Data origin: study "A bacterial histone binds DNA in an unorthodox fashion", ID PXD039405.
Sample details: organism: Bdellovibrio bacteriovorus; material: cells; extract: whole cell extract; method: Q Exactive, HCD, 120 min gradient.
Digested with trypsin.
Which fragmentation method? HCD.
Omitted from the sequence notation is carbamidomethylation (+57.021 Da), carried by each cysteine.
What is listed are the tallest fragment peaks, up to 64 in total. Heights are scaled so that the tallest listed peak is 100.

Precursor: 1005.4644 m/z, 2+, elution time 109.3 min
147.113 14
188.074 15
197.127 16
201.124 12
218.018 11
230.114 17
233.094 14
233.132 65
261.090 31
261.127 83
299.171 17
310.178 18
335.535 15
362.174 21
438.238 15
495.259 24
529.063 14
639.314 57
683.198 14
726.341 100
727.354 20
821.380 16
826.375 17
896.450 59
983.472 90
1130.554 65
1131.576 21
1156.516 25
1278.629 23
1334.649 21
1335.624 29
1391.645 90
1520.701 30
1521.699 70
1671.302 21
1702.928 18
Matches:
  M(ox)LTQEGGFFSGISGSGQYK	leaning, 70%
  M(ox)LTQEGGFFSGLSGSGQYK	doubtful, 25%
These differ only by I and L, which have the same mass.
What each peak is (best match): [(147.113, "y1"), (310.178, "y2"), (438.238, "y3"), (495.259, "y4"), (639.314, "y6"), (726.341, "y7"), (896.450, "y9"), (983.472, "y10"), (1130.554, "y11"), (1334.649, "y13"), (1391.645, "y14"), (1520.701, "y15"), (261.127, "b2"), (362.174, "b3"), (197.127, "b2-CH4SO"), (233.132, "a2"), (201.124, "int(IS)"), (230.114, "int(TQ)")]